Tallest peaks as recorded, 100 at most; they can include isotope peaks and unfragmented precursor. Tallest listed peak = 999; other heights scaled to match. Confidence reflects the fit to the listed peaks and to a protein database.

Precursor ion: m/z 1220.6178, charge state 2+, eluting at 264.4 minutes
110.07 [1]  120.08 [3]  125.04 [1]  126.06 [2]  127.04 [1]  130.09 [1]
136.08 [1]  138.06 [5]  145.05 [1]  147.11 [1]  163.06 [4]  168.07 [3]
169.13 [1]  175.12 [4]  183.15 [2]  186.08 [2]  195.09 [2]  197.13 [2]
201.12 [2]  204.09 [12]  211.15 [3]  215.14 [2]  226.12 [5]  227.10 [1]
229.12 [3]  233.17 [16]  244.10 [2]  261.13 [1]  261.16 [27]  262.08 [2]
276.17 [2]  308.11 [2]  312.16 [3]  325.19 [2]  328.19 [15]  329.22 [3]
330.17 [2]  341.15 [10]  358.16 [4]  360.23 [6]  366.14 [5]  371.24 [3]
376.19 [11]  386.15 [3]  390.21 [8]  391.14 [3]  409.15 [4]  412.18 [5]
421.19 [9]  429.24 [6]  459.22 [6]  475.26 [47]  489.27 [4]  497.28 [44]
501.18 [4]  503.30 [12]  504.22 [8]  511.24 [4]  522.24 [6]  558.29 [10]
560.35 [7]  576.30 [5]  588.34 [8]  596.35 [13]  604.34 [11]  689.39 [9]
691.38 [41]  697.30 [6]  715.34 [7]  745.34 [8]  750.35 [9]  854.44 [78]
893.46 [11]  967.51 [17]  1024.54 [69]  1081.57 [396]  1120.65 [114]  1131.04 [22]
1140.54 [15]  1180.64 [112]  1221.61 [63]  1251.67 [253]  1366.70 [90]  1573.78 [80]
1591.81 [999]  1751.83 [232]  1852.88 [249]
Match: FLVDITC[+57.0215]PQDAVGGIYSTLNTR (0.98)
Theoretical neutral mass: 2439.2104 Da
Share of listed intensity explained: 86%
Cleavages seen: 19 of 21
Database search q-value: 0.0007
From protein: Elongation factor 2, putative (BN1205_043820, B6KID3)
Location: 719-740
Neutral mass: 2439.221 Da
Residues whose order the peaks leave open: F1-L2, P8-Q9
Peak identities:
120.08,F immonium
136.08,Y immonium
175.12,y1
197.13,int IT-H2O
201.12,int DI-CO
215.14,int IT
226.12,int PQ
229.12,int DI
233.17,a2
261.16,b2
262.08,int TC[+57.0215]
276.17,y2
312.16,int DIT-H2O
328.19,int LVD
330.17,int DIT
341.15,int PQD
360.23,b3
386.15,int C[+57.0215]PQ
390.21,y3
412.18,int PQDA
475.26,b4
501.18,int C[+57.0215]PQD
503.30,y4
588.34,b5
604.34,y5
689.39,b6
691.38,y6
854.44,y7
967.51,y8
1024.54,y9
1081.57,y10
1180.64,y11
1251.67,y12
1366.70,y13
1573.78,y15-H2O
1591.81,y15
1751.83,y16
1852.88,y17

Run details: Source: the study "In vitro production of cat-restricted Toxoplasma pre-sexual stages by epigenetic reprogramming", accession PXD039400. Species listed for the study: Homo sapiens and Toxoplasma gondii RH. Infected human fibroblasts were lysed in cell lysis buffer. Proteins were stacked on a NuPAGE gel and digested in-gel with trypsin. NanoLC-MS/MS used a 200 cm µPAC column, a 360-min gradient and a Q Exactive HF. The sample: strain: RH AP2XII-1 mAID / AP2XI-2 mAID; material: infected human foreskin fibroblast cells; genotype: AP2XII-1 and AP2XI-2 conditional double knockdown (auxin-inducible degron); treatment: indole-3-acetic acid (AP2 depletion); time: 48 h; medium: DMEM with 10% fetal bovine serum. enzyme=trypsin. The mass spectrometer used for acquisition was Q Exactive HF.